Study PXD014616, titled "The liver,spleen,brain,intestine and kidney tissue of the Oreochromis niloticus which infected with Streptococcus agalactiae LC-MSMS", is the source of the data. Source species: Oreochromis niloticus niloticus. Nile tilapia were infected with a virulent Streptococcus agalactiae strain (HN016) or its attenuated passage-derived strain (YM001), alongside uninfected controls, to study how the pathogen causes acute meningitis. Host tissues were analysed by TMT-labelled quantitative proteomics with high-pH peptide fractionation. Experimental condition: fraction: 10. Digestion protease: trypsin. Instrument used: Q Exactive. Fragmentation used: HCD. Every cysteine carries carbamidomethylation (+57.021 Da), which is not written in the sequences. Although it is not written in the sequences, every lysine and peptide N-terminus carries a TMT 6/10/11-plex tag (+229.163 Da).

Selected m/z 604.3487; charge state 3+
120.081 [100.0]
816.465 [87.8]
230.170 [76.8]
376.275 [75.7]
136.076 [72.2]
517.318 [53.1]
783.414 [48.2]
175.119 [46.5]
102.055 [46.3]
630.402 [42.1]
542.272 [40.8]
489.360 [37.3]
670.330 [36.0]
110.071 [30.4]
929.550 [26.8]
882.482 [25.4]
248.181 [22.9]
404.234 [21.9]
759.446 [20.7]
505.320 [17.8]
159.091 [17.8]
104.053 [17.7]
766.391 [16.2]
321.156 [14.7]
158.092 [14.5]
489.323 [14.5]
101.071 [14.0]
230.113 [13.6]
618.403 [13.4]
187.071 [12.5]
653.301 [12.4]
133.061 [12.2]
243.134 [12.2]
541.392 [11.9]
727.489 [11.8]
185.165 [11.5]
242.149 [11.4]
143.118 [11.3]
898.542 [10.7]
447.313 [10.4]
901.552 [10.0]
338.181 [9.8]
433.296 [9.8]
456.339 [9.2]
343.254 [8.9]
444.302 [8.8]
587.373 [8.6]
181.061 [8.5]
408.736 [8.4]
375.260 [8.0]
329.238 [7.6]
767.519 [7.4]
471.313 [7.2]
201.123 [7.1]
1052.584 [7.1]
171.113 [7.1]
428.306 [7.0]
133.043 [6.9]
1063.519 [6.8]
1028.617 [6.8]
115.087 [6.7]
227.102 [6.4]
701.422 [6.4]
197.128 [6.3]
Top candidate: SSLLEGLVLQGFYR
Estimated probability: 0.99
Theoretical neutral mass: 1810.0192 Da | Explained intensity: 67% | Bonds covered: 11 of 13 | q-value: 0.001 | Taxon: Oreochromis niloticus | Order taken from the database: S1-S2, G11-F12
Interpreted peaks: Q immonium (101.07), E immonium (102.06), F immonium (120.08), Y immonium (136.08), internal GL-CO (143.12), y1-NH3 (158.09), internal GL (171.11), y1 (175.12), internal EG (187.07), internal SL (201.12), whole tag (230.17), internal LQ (242.15), internal LE (243.13), y2-NH3 (321.16), y2 (338.18), b2 (404.23), a3 (489.32), b3 (517.32), y4 (542.27), b4 (630.40), y5-NH3 (653.30), y5 (670.33), b5 (759.45), y6-NH3 (766.39), y6 (783.41), b6 (816.47), y7 (882.48), a7 (901.55), b7 (929.55), b8 (1028.62), y9 (1052.58)